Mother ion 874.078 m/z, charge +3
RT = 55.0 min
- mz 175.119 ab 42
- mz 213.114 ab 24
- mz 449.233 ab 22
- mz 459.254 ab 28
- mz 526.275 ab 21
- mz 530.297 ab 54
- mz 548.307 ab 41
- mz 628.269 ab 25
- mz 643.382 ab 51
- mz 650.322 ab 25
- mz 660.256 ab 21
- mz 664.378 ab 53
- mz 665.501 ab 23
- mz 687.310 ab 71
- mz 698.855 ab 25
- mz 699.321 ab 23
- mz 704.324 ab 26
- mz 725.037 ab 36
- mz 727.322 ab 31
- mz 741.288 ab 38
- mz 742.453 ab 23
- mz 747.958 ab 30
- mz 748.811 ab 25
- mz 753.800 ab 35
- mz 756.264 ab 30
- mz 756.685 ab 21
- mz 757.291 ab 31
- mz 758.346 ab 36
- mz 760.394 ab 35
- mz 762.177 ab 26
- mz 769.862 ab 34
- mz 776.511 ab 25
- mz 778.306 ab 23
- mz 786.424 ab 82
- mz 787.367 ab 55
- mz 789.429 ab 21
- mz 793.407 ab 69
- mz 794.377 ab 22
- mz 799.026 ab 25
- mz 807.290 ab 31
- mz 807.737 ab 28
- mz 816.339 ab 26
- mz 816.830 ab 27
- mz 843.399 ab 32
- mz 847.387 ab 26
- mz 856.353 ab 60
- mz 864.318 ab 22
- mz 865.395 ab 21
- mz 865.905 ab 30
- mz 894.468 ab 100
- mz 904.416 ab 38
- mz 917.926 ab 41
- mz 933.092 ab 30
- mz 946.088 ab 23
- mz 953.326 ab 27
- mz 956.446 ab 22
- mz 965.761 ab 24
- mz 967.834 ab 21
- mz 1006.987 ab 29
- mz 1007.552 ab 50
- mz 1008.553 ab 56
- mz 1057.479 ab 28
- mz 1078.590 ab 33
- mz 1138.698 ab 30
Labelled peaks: y1 +R at 175.12, y5 at 664.38, y7 +TE at 894.47, y8 +L at 1007.55, y9 +A at 1078.59, y17++ at 917.93, b6 at 687.31, b8 +VG at 843.40, y8 13C at 1008.55
Sequence: SHFSEVVGPDEGGDEALTEYQVVR
How sure: 0.90
Molecular formula: C113H170N30O42; Calculated mass: 2619.2089 Da; Bond coverage: 8 of 23; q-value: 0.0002; From protein: RNA pseudouridine synthase superfamily protein (TGME49_306660, S8EVM2); Protein's organism: Toxoplasma gondii; Neutral mass: 2619.212 Da; Order not shown by the fragments: S1-V6, P9-E15, T18-E19, Y20-V23

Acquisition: The specimen is from Toxoplasma gondii ME49. Sample details: extract: streptavidin enrichment of biotinylated proteins, in-gel tryptic digest. Digestion protease: trypsin.